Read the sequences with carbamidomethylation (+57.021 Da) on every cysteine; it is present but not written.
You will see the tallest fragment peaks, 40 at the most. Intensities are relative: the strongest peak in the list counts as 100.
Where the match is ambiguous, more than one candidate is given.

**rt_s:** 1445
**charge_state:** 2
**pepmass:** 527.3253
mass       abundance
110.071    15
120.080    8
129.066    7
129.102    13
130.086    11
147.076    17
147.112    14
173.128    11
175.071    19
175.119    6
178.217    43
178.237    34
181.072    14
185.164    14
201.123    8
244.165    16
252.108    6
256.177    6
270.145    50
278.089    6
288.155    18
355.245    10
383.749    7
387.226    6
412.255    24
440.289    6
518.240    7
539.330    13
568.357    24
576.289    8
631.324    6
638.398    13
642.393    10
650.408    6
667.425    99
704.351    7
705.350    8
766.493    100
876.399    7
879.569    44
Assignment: SSLVVRPPAK
Estimated confidence: secure, 99%
PTMs: none
Chemical formula: C47H84N14O13
Monoisotopic mass: 1052.6342 Da
Bond coverage: 6 of 9
Taxon: Arabidopsis thaliana
Order not shown by the fragments: P7-A9
Peak labels: [(129.102, "y1-H2O"), (130.086, "y1-NH3"), (147.076, "a2"), (147.112, "y1"), (175.071, "b2"), (201.123, "y2-NH3"), (256.177, "internal-VR"), (270.145, "b3-H2O"), (288.155, "b3"), (355.245, "internal-VVR"), (383.749, "y7^2+"), (387.226, "b4"), (412.255, "y4"), (440.289, "y8^2+"), (568.357, "y5"), (642.393, "b6"), (667.425, "y6"), (766.493, "y7"), (879.569, "y8")]

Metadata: The origin of the sample is Arabidopsis thaliana. Enzyme: trypsin. Fragment ions were generated by HCD.